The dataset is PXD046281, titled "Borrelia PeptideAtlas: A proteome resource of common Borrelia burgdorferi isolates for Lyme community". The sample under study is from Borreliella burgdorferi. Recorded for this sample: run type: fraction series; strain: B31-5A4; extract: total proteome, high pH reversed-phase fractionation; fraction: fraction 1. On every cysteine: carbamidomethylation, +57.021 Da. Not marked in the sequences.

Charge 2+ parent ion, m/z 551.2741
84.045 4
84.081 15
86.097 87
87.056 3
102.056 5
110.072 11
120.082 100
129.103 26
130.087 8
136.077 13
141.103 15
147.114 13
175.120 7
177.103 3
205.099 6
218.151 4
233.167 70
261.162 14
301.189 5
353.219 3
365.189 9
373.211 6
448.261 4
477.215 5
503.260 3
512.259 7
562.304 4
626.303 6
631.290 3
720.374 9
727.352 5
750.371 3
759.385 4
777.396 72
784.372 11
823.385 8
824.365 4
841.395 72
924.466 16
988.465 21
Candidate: LFGGTNFM[Oxidation]AK
ID confidence: high, 99%
Mass error: +1.1 ppm | Explained intensity: 88% | Bonds covered: 9 of 9 | Stretches of unproven order: none
Identified fragments: K-NH3 immonium = 84.081, L/I immonium = 86.097, N immonium = 87.056, F immonium = 120.082, y1-H2O = 129.103, y1-NH3 = 130.087, y1 = 147.114, int FG-CO = 177.103, int FG = 205.099, y2 = 218.151, a2 = 233.167, b2 = 261.162, y3-CH4SO = 301.189, y3 = 365.189, y4-CH4SO = 448.261, y4 = 512.259, y5-CH4SO = 562.304, y5 = 626.303, y7-CH4SO = 720.374, y6 = 727.352, y8-CH4SO = 777.396, y7 = 784.372, y8-H2O = 823.385, y8-NH3 = 824.365, y8 = 841.395, y9-CH4SO = 924.466, y9 = 988.465